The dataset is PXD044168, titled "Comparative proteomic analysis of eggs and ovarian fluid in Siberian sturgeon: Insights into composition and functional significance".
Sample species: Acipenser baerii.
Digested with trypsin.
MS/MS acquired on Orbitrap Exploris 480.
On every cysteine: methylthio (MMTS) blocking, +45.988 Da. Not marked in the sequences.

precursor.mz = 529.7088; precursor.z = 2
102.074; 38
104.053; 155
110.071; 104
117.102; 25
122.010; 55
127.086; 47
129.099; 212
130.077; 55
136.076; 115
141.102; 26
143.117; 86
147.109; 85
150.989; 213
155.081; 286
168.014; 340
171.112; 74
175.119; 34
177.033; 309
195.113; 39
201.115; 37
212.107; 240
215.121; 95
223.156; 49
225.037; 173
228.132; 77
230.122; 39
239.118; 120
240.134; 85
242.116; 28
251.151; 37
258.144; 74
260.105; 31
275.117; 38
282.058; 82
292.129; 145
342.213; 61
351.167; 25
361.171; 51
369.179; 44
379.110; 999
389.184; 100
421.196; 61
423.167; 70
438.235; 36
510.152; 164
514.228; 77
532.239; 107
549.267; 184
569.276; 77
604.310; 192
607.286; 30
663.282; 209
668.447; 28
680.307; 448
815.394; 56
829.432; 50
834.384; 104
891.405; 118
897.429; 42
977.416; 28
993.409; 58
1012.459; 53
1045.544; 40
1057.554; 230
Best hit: KEYQMPGGC 99%
Modifications: only the fixed ones
Molecular formula: C43H67N11O14S3
Precursor mass error: -0.1 ppm
Cleavages seen: 6 of 8
Peptide ends: one end was not made by the enzyme
Stretches of unproven order: K1-E2, Y3-Q4
Assignments: 379.110 (y(4)); 680.307 (b(5)); 168.014 (y(1)); 155.081 (int. PG); 663.282 (b(5)-NH3); 549.267 (b(4)); 225.037 (y(2)); 510.152 (y(5)); 104.053 (M immonium); 292.129 (int. YQ); 891.405 (b(8)); 136.076 (Y immonium); 532.239 (b(4)-NH3); 834.384 (b(7)); 389.184 (b(6)++); 240.134 (b(2)-H2O); 282.058 (y(3)); 258.144 (b(2)); 423.167 (int. YQM); 127.086 (int. PG-CO); 260.105 (int. QM)